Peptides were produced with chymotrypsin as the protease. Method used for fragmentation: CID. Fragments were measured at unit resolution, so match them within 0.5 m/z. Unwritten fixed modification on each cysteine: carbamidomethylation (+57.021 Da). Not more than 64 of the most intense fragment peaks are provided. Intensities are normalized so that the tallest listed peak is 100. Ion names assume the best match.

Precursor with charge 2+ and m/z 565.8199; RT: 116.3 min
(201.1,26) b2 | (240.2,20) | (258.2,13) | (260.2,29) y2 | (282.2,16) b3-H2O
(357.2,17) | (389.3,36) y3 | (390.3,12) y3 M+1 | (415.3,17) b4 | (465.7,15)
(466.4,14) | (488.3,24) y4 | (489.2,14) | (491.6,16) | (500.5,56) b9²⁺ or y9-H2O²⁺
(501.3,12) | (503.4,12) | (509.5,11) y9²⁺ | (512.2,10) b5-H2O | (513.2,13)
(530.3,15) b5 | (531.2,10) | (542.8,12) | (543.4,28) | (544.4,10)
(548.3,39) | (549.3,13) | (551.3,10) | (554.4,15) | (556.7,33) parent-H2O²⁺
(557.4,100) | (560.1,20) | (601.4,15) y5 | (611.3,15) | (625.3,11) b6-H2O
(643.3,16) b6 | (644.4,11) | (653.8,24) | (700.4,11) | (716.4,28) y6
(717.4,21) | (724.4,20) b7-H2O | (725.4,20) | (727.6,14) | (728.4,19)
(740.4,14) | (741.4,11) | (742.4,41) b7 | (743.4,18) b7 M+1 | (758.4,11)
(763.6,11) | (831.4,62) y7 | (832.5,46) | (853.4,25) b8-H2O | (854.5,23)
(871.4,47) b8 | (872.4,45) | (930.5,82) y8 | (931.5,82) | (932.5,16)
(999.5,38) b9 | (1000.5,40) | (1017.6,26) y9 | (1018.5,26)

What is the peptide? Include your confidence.
LSVDDLVEKL (confidence 0.99)

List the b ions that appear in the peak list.
b2, b4, b5, b6, b7, b8 and b9.

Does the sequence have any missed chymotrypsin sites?
2, on the C-terminal side of L1 and L6.

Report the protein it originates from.
N-acetylglucosamine-6-sulfatase (GNS, P15586), residues 297 to 306.